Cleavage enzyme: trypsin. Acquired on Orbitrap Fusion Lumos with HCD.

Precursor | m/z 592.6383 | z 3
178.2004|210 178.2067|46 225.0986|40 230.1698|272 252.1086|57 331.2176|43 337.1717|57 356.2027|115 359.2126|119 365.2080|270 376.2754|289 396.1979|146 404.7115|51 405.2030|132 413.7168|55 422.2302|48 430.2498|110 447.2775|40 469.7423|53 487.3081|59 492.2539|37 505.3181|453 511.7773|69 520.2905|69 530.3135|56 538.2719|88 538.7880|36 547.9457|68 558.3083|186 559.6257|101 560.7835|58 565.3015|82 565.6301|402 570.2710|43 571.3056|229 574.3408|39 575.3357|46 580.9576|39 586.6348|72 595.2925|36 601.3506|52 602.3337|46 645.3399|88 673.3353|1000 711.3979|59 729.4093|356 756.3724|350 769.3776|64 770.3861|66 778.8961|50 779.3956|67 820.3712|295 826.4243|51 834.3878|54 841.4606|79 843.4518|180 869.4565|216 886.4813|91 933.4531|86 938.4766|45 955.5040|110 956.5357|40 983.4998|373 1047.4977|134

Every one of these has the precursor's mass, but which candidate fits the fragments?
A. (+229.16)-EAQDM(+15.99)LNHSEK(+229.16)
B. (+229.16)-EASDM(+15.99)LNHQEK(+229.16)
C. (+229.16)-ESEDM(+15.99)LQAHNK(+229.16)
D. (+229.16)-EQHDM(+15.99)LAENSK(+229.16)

Final answer: A, (+229.16)-EAQDM(+15.99)LNHSEK(+229.16). Match counts for b and y ions: 14 for A, 4 for B, 2 for C and 2 for D.

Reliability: 99%
Interpreted peaks: y1 +K(+229.16) = 376.2754; y2 +E = 505.3181; y4 +HS = 729.4093; y4^2 = 365.2080; y5 +N = 843.4518; y5^2 = 422.2302; y6 +L = 956.5357; b1 +(+229.16)-E = 359.2126; b2 +A = 430.2498; b3 +Q = 558.3083; b4 +D = 673.3353; b5 +M(+15.99) = 820.3712; b6 +L = 933.4531; b7 +N = 1047.4977; y2-H2O = 487.3081; y3-H2O = 574.3408; y4-H2O = 711.3979; y4-H2O^2 = 356.2027; y5-NH3 = 826.4243; y5-NH3^2 = 413.7168; b5-CH4SO = 756.3724; b6-CH4SO = 869.4565; b7-CH4SO = 983.4998; a1 = 331.2176; a3 = 530.3135; a4 = 645.3399; p-CH4SO^3 = 571.3056; p-H2O^3 = 586.6348; int(HS) = 225.0986; int(NH) = 252.1086; tag ion = 230.1698